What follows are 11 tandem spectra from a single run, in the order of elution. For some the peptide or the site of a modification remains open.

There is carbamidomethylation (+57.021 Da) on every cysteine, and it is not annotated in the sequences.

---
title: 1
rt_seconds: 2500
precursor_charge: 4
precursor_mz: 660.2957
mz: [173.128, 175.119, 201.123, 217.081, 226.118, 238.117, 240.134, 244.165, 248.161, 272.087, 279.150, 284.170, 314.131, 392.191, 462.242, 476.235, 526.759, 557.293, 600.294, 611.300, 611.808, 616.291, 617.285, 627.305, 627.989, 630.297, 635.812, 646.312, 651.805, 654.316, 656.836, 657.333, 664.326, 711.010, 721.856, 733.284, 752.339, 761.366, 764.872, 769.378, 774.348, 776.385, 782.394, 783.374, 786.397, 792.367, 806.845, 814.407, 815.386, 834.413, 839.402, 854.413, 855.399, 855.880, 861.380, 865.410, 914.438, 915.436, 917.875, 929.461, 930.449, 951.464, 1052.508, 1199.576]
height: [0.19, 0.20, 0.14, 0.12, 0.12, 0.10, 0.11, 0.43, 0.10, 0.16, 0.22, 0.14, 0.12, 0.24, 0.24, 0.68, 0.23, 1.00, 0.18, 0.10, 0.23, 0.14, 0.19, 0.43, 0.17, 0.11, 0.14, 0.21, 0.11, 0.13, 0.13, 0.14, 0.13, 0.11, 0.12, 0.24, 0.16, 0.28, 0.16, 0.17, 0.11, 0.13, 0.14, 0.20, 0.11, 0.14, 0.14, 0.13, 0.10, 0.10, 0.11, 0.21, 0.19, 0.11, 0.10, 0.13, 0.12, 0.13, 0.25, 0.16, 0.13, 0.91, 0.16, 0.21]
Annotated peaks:
m/z 951.464: y(8)
m/z 476.235: y(8)++
m/z 392.191: y(6)++
m/z 526.759: y(9)++
m/z 854.413: y(7)
m/z 646.312: y(5)
m/z 1199.576: y(10)
m/z 783.374: y(6)
m/z 175.119: y(1)
m/z 600.294: y(10)++
m/z 1052.508: y(9)
m/z 764.872: y(13)++
m/z 272.087: b(3)-H3PO4
m/z 657.333: y(11)++ M+1
m/z 656.836: y(11)++
m/z 865.410: y(15)++
Suggested sequence: N[Deamidated]S[Phospho]SPRSPTNSSEIFTPAHEENVR selected as M+1 - possible, 45% or NSSPRS[Phospho]PTNSSEIFTPAHEENVR selected as M+2 - unlikely, 20% or NSS[Phospho]PRSPTNSSEIFTPAHEENVR selected as M+2 - unlikely, 10% or NS[Phospho]SPRSPTNSSEIFTPAHEENVR selected as M+2 - unlikely, 5%

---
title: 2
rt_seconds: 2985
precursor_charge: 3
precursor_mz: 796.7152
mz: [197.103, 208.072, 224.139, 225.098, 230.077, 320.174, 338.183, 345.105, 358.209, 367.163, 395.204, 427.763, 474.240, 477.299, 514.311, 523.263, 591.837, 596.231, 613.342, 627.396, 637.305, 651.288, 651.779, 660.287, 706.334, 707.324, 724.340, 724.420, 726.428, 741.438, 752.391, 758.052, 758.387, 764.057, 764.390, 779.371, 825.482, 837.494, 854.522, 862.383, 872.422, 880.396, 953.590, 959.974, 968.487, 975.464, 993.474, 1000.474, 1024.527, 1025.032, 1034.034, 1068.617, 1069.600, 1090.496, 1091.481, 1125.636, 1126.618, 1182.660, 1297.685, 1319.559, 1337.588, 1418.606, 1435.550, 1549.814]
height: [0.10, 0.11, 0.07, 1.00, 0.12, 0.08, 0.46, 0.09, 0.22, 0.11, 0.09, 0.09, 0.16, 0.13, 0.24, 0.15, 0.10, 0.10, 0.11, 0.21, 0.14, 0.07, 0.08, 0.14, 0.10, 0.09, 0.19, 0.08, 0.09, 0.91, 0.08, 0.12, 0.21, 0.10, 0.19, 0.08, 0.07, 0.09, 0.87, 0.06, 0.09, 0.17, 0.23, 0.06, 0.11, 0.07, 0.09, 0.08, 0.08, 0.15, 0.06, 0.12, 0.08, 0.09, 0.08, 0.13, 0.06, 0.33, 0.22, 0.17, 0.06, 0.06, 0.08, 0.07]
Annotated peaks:
m/z 225.098: b(2)
m/z 741.438: y(6)
m/z 854.522: y(7)
m/z 338.183: b(3)
m/z 1182.660: y(11)
m/z 514.311: y(4)
m/z 953.590: y(8)
m/z 1297.685: y(12)
m/z 358.209: y(3)
m/z 627.396: y(5)
m/z 764.390: p-H3PO4+++ M+1
m/z 724.340: b(7)
m/z 880.396: b(9)-H3PO4
m/z 523.263: b(5)
m/z 637.305: b(6)
m/z 477.299: y(8)++
m/z 1125.636: y(10)
m/z 230.077: internal N[Deamidated]GG
m/z 1068.617: y(9)
m/z 591.837: y(11)++
m/z 706.334: b(7)-H2O
m/z 197.103: a(2)
m/z 764.057: p-H3PO4+++
m/z 395.204: b(4)
m/z 993.474: b(10)-H3PO4
m/z 427.763: y(7)++
m/z 345.105: internal N[Deamidated]GGD
m/z 837.494: y(7)-NH3
m/z 320.174: b(3)-H2O
m/z 1435.550: b(14)
Suggested sequence: SHLGQNSSS[Phospho]LN[Deamidated]GGDVINLRPNK - probable, 90%

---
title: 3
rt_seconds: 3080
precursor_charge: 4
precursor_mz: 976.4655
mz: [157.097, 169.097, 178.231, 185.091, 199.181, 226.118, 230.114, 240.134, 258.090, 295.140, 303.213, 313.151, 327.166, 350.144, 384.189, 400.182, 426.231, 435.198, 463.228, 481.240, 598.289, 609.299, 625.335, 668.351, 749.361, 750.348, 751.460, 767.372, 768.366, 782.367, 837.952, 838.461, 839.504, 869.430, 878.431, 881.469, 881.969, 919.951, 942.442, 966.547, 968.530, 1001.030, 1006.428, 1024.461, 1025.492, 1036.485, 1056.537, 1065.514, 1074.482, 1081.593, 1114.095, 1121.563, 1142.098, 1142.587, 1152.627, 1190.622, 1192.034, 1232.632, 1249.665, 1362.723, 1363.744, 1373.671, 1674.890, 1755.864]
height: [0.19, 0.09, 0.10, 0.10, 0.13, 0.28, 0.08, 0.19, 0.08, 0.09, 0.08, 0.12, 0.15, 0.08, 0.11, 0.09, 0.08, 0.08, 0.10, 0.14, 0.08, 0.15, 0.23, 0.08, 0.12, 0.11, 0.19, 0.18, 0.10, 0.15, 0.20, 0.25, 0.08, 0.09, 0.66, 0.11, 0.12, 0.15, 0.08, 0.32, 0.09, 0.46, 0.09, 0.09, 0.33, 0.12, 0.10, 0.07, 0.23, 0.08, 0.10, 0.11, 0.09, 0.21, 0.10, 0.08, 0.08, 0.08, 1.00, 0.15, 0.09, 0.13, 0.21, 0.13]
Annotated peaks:
m/z 1249.665: y(11)
m/z 1001.030: y(19)++
m/z 966.547: y(8)
m/z 838.461: y(15)++ M+1
m/z 625.335: y(11)++
m/z 1142.587: y(22)++
m/z 1674.890: y(15)
m/z 837.952: y(15)++
m/z 240.134: internal PAA
m/z 157.097: internal SP-CO
m/z 751.460: y(6)
m/z 767.372: b(9)-H3PO4
m/z 327.166: internal PAAS
m/z 609.299: b(7)-H3PO4
m/z 481.240: b(6)-H3PO4
m/z 881.969: y(16)++ M+1
m/z 313.151: internal PSQ
m/z 384.189: internal QGTP
m/z 881.469: y(16)++
m/z 185.091: internal SP
m/z 1056.537: y(20)-H2O++
m/z 1152.627: y(10)
m/z 169.097: internal PA
m/z 295.140: internal PSQ-H2O
m/z 1024.461: b(11)-H3PO4
m/z 400.182: internal SPSQ
m/z 1190.622: y(23)-NH3++
m/z 1232.632: y(11)-NH3
m/z 258.090: internal PC
m/z 303.213: y(2)
m/z 230.114: internal TQ
Suggested sequence: GSPGS[Phospho]IQGTPCPGTQLGPQ[Deamidated]PAASPSQLPADQSPHTLRK selected as M+1 - possible, 45% or GS[Phospho]PGSIQGTPCPGTQLGPQPAASPSQLPADQSPHTLRK selected as M+2 - unlikely, 20% or GSPGS[Phospho]IQGTPCPGTQLGPQPAASPSQLPADQSPHTLRK selected as M+2 - unlikely, 10% or GSPGS[Phospho]IQGTPCPGTQ[Deamidated]LGPQPAASPSQLPADQSPHTLRK selected as M+1 - unlikely, 10%

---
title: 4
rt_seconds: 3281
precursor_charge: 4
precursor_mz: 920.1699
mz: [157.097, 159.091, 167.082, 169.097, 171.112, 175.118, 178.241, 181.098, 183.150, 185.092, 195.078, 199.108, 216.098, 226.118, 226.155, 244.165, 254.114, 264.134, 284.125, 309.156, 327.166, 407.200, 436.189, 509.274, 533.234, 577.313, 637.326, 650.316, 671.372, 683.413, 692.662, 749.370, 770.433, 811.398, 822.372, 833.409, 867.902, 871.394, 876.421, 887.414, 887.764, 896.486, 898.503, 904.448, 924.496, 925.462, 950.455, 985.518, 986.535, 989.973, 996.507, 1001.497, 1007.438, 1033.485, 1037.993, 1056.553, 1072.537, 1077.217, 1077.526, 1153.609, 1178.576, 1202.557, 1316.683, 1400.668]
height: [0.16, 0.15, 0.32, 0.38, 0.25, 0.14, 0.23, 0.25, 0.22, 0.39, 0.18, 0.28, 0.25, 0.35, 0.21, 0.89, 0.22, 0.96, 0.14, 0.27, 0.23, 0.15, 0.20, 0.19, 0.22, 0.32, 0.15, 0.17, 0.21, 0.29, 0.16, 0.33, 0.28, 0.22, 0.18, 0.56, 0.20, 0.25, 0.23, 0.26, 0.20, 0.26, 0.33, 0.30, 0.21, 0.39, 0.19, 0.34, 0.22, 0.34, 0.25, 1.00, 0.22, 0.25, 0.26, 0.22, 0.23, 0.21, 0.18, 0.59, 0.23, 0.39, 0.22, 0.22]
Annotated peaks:
m/z 244.165: y(2)
m/z 1153.609: y(13)
m/z 185.092: b(2)
m/z 226.118: internal PGA
m/z 985.518: y(11)
m/z 898.503: y(10)
m/z 167.082: b(2)-H2O
m/z 577.313: y(13)++
m/z 683.413: y(7)
m/z 770.433: y(8)
m/z 216.098: internal ASG
m/z 327.166: internal PGAT
m/z 254.114: b(3)-H2O
m/z 1056.553: y(12)
m/z 1007.438: b(19)-H2O++
m/z 226.155: y(2)-H2O
m/z 157.097: a(2)
Suggested sequence: SPSPPPDGS[Phospho]PAAT[Phospho]PEIRVN[Deamidated]HEPEPASGASPGATIPK selected as M+1 - unlikely, 25% or SPSPPPDGS[Phospho]PAAT[Phospho]PEIRVNHEPEPASGASPGATIPK selected as M+2 - unlikely, 10% or SPS[Phospho]PPPDGS[Phospho]PAATPEIRVNHEPEPASGASPGATIPK selected as M+2 - unlikely, 5% or SPS[Phospho]PPPDGSPAAT[Phospho]PEIRVNHEPEPASGASPGATIPK selected as M+2 - unlikely, 5%

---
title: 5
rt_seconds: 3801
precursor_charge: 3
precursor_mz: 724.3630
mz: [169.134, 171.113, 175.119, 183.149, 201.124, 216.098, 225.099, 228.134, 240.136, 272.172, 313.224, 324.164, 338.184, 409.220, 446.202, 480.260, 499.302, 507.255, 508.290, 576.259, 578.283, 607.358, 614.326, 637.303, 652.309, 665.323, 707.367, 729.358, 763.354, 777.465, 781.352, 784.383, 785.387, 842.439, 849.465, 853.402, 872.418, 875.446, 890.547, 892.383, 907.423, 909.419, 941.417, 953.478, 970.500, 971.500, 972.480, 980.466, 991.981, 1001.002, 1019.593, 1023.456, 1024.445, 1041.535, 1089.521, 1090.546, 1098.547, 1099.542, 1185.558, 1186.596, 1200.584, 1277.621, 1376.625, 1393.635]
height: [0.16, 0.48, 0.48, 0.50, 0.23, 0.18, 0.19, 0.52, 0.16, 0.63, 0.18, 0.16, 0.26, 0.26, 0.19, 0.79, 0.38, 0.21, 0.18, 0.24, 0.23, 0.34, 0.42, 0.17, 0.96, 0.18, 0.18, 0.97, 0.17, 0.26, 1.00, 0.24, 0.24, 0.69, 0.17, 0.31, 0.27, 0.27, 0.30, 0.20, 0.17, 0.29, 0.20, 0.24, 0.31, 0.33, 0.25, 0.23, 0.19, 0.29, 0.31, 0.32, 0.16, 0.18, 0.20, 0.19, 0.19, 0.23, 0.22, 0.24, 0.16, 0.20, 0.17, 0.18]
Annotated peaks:
m/z 781.352: y(7)
m/z 652.309: y(6)
m/z 480.260: y(4)
m/z 228.134: b(3)
m/z 171.113: b(2)
m/z 175.119: y(1)
m/z 1019.593: b(10)
m/z 890.547: b(9)
m/z 909.419: y(8)
m/z 1001.002: y(18)++
m/z 409.220: y(3)
m/z 777.465: b(8)
m/z 338.184: y(2)
m/z 972.480: y(17)++
m/z 892.383: y(8)-NH3
m/z 991.981: y(18)-H2O++
m/z 446.202: y(8)-H2O++
m/z 1041.535: y(19)-H2O++
m/z 907.423: y(16)-NH3++
m/z 1376.625: y(12)-H2O
m/z 1024.445: y(9)
Suggested sequence: AVGLISHVLEQN[Deamidated]QEGDAAYR - possible, 50% or AVGLISHVLEQ[Deamidated]NQEGDAAYR - unlikely, 25% or AVGLISHVLEQNQEGDAAYR selected as M+1 - unlikely, 20%

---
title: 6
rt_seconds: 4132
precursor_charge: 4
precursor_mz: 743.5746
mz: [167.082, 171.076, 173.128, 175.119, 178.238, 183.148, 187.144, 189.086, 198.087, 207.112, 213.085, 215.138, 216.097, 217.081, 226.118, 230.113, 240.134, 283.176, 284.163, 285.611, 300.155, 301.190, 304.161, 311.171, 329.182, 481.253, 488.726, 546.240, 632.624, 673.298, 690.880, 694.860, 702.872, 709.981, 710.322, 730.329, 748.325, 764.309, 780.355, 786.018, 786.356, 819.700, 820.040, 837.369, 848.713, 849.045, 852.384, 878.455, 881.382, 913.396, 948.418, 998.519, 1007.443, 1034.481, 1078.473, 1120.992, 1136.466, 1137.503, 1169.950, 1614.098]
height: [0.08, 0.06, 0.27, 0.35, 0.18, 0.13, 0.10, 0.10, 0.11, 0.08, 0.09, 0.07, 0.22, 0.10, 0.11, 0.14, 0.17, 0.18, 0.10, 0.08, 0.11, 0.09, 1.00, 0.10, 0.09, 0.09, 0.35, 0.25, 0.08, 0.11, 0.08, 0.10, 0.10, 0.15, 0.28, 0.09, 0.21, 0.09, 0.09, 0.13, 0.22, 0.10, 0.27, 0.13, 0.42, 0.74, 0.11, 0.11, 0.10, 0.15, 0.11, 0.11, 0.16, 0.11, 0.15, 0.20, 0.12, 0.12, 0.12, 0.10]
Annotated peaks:
m/z 304.161: y(2)
m/z 175.119: y(1)
m/z 488.726: y(8)++
m/z 546.240: y(9)++
m/z 216.097: b(3)
m/z 1007.443: b(10)-H2O
m/z 198.087: b(3)-H2O
m/z 311.171: b(4)-H2O
m/z 301.190: a(4)
m/z 329.182: b(4)
Suggested sequence: AGSISTLDS[Phospho]LDFARYSDDGNRETDER selected as M+1 - unlikely, 25% or AGSIS[Phospho]TLDSLDFARYSDDGNRETDER selected as M+1 - unlikely, 25% or AGSIST[Phospho]LDSLDFARYSDDGNRETDER selected as M+1 - unlikely, 15% or AGSISTLDSLDFARYS[Phospho]DDGNRETDER selected as M+1 - unlikely, 15%

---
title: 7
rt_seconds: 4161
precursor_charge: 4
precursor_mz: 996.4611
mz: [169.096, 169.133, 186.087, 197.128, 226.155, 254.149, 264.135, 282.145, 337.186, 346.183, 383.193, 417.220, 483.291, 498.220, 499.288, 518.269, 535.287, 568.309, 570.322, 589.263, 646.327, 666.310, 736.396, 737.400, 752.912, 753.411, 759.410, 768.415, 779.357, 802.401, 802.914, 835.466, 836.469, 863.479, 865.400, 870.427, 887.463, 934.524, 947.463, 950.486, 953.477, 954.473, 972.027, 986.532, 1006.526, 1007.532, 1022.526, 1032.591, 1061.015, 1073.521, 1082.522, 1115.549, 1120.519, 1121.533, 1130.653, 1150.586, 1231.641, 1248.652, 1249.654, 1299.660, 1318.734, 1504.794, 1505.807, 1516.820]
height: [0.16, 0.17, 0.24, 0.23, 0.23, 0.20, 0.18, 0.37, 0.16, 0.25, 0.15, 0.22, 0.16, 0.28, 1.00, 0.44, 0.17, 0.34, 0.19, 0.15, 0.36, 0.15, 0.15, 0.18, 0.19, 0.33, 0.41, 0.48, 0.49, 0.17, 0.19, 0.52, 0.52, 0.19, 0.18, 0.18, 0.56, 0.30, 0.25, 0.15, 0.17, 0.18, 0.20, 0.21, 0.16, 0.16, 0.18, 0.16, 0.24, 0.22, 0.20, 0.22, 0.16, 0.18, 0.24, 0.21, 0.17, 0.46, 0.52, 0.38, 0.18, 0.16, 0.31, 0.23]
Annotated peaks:
m/z 887.463: y(9)
m/z 518.269: y(6)
m/z 759.410: y(8)
m/z 1299.660: y(13)
m/z 282.145: internal PPS
m/z 646.327: y(7)
m/z 498.220: internal PGVED
m/z 346.183: y(4)
m/z 186.087: internal AGG
m/z 417.220: y(5)
m/z 986.532: y(10)
m/z 254.149: internal PGV
m/z 1082.522: y(22)-H2O++
m/z 264.135: a(2)
m/z 870.427: y(9)-NH3
m/z 865.400: y(17)-NH3++
m/z 535.287: internal PPSPGV
m/z 337.186: internal PAPA
m/z 383.193: internal PGVE
m/z 589.263: b(5)-H3PO4
Suggested sequence: QYLN[Deamidated]S[Phospho]PPSPGVEDPAPAPPSPGVCTSPSEVQLQTAGGGR - unlikely, 20% or Q[Deamidated]YLNS[Phospho]PPSPGVEDPAPAPPSPGVCTSPSEVQLQTAGGGR - unlikely, 20% or QYLNSPPSPGVEDPAPAPPS[Phospho]PGVCTSPSEVQLQTAGGGR selected as M+1 - unlikely, 5% or QYLNSPPSPGVEDPAPAPPSPGVCTS[Phospho]PSEVQLQTAGGGR selected as M+1 - unlikely, 5%

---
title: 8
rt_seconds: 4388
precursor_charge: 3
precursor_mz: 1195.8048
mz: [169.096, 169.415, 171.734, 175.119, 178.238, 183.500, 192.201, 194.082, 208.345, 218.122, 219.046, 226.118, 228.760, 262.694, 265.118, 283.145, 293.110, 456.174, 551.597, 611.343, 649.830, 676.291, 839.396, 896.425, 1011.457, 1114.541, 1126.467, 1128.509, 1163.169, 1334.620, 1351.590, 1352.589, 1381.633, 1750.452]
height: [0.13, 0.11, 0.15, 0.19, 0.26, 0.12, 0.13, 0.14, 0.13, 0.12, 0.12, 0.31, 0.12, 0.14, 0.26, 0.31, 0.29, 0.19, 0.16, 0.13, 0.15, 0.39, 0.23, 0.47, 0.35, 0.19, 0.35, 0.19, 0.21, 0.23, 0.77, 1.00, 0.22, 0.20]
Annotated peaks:
m/z 1352.589: y(14) M+1
m/z 1351.590: y(14)
m/z 896.425: y(10)
m/z 676.291: y(14)++
m/z 1126.467: y(12)
m/z 1011.457: y(11)
m/z 283.145: a(2)
m/z 839.396: y(9)
m/z 456.174: internal PQDD
m/z 175.119: y(1)
Suggested sequence: FYYS[Phospho]EEDHGDGCSYTDLLPQDDGGGGGYSSVR selected as M+2 - unlikely, 20% or FYYSEEDHGDGCS[Phospho]YTDLLPQDDGGGGGYSSVR selected as M+2 - unlikely, 15% or FYYSEEDHGDGCSYT[Phospho]DLLPQDDGGGGGYSSVR selected as M+2 - unlikely, 5% or FY[Phospho]YSEEDHGDGCSYTDLLPQDDGGGGGYSSVR selected as M+2 - unlikely, 5%

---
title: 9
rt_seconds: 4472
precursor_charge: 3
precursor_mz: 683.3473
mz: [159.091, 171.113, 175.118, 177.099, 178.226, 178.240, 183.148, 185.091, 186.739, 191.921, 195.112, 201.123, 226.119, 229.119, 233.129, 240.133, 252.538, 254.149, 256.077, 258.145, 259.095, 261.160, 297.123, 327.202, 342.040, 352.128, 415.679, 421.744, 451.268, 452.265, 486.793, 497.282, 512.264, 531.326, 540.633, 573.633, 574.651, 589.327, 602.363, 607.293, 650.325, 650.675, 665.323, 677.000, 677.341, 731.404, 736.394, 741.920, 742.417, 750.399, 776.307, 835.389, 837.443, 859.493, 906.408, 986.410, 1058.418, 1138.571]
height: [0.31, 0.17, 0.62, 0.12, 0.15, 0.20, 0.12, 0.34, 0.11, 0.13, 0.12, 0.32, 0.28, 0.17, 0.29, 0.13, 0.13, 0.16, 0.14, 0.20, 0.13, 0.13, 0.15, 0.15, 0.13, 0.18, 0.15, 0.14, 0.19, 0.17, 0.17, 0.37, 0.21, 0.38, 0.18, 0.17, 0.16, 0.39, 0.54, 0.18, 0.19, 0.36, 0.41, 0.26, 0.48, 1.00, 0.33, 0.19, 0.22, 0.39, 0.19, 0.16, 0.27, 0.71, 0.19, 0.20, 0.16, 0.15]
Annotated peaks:
m/z 731.404: y(7)
m/z 859.493: y(8)
m/z 175.118: y(1)
m/z 602.363: y(6)
m/z 677.341: p-NH3+++
m/z 531.326: y(5)
m/z 201.123: a(2)
m/z 677.000: p-H2O+++
m/z 742.417: y(15)-H3PO4++ M+1
m/z 986.410: b(9)-H2O
m/z 258.145: internal GSI
m/z 741.920: y(15)-H3PO4++
m/z 776.307: b(7)
m/z 607.293: b(6)-H3PO4
m/z 229.119: b(2)
m/z 486.793: y(9)++
m/z 421.744: y(8)-NH3++
m/z 240.133: internal GSI-H2O
Suggested sequence: EVTHS[Phospho]AAVEALKEAGSIVR selected as M+1 - probable, 95%

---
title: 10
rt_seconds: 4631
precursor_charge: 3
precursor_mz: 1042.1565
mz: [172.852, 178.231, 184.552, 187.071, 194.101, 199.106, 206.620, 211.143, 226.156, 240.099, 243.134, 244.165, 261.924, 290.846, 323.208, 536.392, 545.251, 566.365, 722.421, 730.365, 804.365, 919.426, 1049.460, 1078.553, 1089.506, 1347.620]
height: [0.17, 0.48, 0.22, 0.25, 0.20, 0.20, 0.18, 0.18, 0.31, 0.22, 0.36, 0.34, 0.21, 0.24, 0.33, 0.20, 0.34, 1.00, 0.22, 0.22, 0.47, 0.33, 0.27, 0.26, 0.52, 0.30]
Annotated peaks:
m/z 566.365: y(5)
m/z 1089.506: y(10)
m/z 545.251: y(10)++
m/z 244.165: y(2)
m/z 323.208: internal PPK
m/z 226.156: y(2)-H2O
m/z 1049.460: b(12)
m/z 1078.553: y(11)-H3PO4
m/z 187.071: b(2)
m/z 722.421: y(7)-H3PO4
Suggested sequence: ADSSSGGGPVFSSTGILEQGLSPGDSS[Phospho]PPKPK selected as M+1 - possible, 50% or ADSSSGGGPVFSSTGILEQGLSPGDS[Phospho]SPPKPK selected as M+1 - unlikely, 5%

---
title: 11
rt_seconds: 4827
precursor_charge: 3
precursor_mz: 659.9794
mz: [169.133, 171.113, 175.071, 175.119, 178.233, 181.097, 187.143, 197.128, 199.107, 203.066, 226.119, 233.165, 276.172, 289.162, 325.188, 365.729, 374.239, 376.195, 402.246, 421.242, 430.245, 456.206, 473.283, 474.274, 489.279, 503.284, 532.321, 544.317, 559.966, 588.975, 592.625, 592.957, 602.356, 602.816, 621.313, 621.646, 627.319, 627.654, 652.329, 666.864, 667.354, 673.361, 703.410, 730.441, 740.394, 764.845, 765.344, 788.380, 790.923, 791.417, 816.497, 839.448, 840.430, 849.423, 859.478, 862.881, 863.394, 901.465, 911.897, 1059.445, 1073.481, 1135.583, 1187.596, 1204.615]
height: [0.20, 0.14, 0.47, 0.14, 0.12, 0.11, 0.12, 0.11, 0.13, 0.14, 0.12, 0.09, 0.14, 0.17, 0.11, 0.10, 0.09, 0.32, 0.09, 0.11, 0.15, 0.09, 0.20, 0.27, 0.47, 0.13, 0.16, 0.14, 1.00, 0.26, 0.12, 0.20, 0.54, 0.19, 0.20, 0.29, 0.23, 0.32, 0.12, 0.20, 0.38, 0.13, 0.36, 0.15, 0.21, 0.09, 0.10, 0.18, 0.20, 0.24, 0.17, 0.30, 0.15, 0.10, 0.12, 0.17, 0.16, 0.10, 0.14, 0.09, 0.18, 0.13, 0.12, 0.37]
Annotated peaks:
m/z 602.356: y(5)
m/z 1204.615: y(10)-H3PO4
m/z 839.448: y(14)-H3PO4++
m/z 791.417: y(13)-H3PO4++ M+1
m/z 740.394: y(12)-H3PO4++
m/z 790.923: y(13)-H3PO4++
m/z 592.957: y(14)+++ M+1
m/z 666.864: y(11)-H3PO4++
m/z 602.816: y(10)-H3PO4++
m/z 730.441: y(6)
m/z 430.245: y(7)++
m/z 503.284: y(4)
m/z 1135.583: y(9)
m/z 592.625: y(14)+++
m/z 859.478: y(7)
m/z 421.242: y(7)-H2O++
m/z 365.729: y(6)++
m/z 374.239: y(3)
Suggested sequence: NSPTFKS[Phospho]FEEKVENLK selected as M+1 - unlikely, 35%

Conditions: The biological material was derived from Mus musculus. The proteins were cleaved with trypsin. MS/MS on Orbitrap Fusion Lumos, fragmentation by HCD.